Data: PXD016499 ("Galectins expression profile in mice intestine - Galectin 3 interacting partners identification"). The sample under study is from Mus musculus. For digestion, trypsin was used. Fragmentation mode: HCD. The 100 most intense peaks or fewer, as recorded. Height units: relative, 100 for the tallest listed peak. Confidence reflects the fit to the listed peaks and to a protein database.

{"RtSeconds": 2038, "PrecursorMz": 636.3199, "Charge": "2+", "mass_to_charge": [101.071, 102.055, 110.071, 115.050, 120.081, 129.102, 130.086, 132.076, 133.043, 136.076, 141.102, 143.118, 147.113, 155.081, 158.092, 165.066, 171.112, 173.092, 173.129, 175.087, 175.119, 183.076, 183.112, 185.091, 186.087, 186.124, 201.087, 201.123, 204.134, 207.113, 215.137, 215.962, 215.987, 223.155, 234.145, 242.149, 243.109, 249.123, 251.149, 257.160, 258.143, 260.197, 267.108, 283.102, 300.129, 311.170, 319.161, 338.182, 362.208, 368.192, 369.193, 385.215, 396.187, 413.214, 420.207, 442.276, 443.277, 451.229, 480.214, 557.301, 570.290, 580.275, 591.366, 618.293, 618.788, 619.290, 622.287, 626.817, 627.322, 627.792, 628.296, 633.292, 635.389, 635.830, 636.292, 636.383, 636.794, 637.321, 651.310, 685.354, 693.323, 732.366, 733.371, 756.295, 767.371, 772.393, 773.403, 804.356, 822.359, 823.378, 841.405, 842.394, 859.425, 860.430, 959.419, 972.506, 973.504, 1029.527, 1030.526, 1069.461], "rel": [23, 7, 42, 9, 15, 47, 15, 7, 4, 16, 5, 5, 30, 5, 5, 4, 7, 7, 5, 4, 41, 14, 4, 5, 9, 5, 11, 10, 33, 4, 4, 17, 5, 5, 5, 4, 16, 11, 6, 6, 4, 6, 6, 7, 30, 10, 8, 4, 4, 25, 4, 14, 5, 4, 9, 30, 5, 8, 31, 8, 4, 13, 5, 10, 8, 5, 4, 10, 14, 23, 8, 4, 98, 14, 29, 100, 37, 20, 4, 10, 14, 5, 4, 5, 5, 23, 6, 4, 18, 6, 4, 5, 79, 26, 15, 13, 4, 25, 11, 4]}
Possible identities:
#1 GGQGISSQDGPLR: 99%
Modified residues: none
Elemental formula: C51H86N18O20
Bonds covered: 9 of 12
From protein: Gasdermin-E (Gsdme, Q9Z2D3)
Residues: 271-283
Species: Mus musculus
Precursor neutral mass: 1270.625 Da
Specificity: one end was not made by the enzyme
Residues the ladder does not order: G10-L12
Peaks accounted for: 101.071 is imm. Q; 115.050 is b2; 158.092 is y1-17; 175.119 is y1; 243.109 is b3; 258.143 is internal GIS; 283.102 is b4-17; 300.129 is b4; 396.187 is b5-17; 413.214 is b5; 442.276 is y4; 443.277 is y4 M+1; 557.301 is y5; 570.290 is y11-18^2; 685.354 is y6; 772.393 is y7; 773.403 is y7 M+1; 841.405 is y8-18; 842.394 is y8-17; 859.425 is y8; 860.430 is y8 M+1; 972.506 is y9; 973.504 is y9 M+1; 1029.527 is y10; 1030.526 is y10 M+1